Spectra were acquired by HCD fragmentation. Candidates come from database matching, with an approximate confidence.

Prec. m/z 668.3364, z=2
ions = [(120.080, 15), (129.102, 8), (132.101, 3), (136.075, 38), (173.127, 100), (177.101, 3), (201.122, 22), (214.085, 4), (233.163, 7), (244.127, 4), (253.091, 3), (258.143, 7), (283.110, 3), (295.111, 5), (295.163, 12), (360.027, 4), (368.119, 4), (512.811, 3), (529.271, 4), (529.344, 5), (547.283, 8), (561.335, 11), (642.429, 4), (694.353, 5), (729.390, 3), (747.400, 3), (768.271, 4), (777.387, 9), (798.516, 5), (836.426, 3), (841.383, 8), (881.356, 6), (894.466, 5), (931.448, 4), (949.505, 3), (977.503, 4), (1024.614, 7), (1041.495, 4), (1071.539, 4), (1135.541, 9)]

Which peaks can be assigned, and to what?
y1 at 132.101, y2 at 295.163, y7 at 931.448, y9 at 1135.541, b2 at 201.122, b3 at 258.143, b7 at 747.400, b8 at 894.466, b9 at 1041.495, y9-CH4SO at 1071.539, b7-H2O at 729.390, b9-CH4SO at 977.503, a2 at 173.127, DK internal at 244.127, FM[+15.9949] internal at 295.111, imm F at 120.080, imm Y at 136.075

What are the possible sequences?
{"SLGFDKVFM[+15.9949]YL": "near certain"}

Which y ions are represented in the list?
y1, y2, y7 and y9.

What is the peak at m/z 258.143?
The ion b3 gives the peak at m/z 258.143; it corresponds to the first 3 residues (SLG), charge 1+.